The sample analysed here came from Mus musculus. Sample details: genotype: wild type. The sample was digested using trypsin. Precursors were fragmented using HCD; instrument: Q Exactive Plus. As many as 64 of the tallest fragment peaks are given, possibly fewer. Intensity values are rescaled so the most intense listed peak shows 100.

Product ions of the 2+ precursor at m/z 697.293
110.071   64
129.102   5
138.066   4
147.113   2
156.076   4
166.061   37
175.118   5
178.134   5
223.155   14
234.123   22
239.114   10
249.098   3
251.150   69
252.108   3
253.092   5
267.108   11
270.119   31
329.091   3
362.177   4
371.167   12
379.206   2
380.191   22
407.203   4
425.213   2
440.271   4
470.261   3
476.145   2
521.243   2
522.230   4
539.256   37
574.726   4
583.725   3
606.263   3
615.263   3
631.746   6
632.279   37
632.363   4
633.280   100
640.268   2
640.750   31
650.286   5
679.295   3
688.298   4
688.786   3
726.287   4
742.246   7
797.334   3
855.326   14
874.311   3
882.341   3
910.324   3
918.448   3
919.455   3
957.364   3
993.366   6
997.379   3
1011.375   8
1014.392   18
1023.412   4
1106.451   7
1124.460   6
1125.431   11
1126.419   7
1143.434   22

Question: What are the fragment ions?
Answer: y2 +HN at 270.119 | y3 +T at 371.167 | y5 +PA at 539.256 | y7 +EE at 797.334 | y8 +C[+57.0215] at 957.364 | y9 +G at 1014.392 | y10 +E at 1143.434 | y11^2 +H at 640.750 | b2 +IH at 251.150 | b3 +E at 380.191 | b6 +GC[+57.0215]E at 726.287 | b7 +E at 855.326 | b9 +PA at 1023.412 | b10 +T at 1124.460 | y2-18 at 252.108 | y2-17 at 253.092 | y5-18 at 521.243 | y5-17 at 522.230 | y6-18 at 650.286 | y10-18 at 1125.431 | y11-18^2 at 631.746 | b3-18 at 362.177 | b10-18 at 1106.451 | a2 at 223.155 | int TH at 239.114 | int HE-18 at 249.098 | int HE at 267.108 | int PATH at 407.203 | int EGC[+57.0215]E at 476.145 | immonium H at 110.071

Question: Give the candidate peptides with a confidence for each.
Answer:
- IHEGC[+57.0215]EEPATHN (near certain)

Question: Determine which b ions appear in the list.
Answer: b2, b3, b6, b7, b9 and b10.

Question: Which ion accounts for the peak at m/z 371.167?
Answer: m/z 371.167 = y3; the last 3 residues (THN), charge 1+.

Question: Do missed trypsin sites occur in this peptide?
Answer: It has none.

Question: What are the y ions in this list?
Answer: y2, y3, y5, y7, y8, y9, y10 and y11.